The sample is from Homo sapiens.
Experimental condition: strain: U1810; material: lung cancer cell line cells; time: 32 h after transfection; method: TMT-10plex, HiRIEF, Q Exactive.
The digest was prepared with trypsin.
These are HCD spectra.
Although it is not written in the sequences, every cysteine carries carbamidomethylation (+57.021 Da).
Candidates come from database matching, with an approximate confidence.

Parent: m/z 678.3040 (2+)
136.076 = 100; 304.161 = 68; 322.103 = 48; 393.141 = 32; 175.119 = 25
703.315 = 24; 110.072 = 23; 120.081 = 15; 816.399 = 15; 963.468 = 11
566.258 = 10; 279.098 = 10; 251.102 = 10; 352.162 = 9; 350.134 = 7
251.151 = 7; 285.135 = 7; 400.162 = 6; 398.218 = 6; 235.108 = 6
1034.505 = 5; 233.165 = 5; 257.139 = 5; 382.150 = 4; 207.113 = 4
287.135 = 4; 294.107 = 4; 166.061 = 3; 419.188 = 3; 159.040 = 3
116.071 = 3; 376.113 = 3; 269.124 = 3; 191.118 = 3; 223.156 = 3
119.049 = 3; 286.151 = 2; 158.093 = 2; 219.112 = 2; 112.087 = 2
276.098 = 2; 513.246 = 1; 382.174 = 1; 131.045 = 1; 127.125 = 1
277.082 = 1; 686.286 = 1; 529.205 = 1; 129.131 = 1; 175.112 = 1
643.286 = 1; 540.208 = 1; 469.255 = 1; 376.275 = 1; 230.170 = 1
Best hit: [+43.0058]-DYAFIHFDER - 99%
PTMs: carbamylation on the N-terminus
Monoisotopic mass: 1354.5942 Da
Precursor mass error: -0.6 ppm
Share of listed intensity explained: 88%
Organism: Homo sapiens
Residues the ladder does not order: none
Fragment ions:
y1+ 175.119
y2+ 304.161
y3+ 419.188
y4+ 566.258
y5+ 703.315
y5++ 352.162
y6+ 816.399
y7+ 963.468
y8+ 1034.505
b1+ 159.040
b2+ 322.103
b3+ 393.141
b4+ 540.208
y1-NH3+ 158.093
y2-H2O+ 286.151
y2-NH3+ 287.135
y5-NH3+ 686.286
a1+ 131.045
a2+ 294.107
AF-CO internal 191.118
YA-CO internal 207.113
AF internal 219.112
IH-CO internal 223.156
YA internal 235.108
IH internal 251.151
HF-CO internal 257.139
HF internal 285.135
YAF internal 382.174
FIH internal 398.218
HFD internal 400.162
AFIH internal 469.255
IHFD internal 513.246
HFDE internal 529.205
H immonium 110.072
R-NH3 immonium 112.087
F immonium 120.081
Y immonium 136.076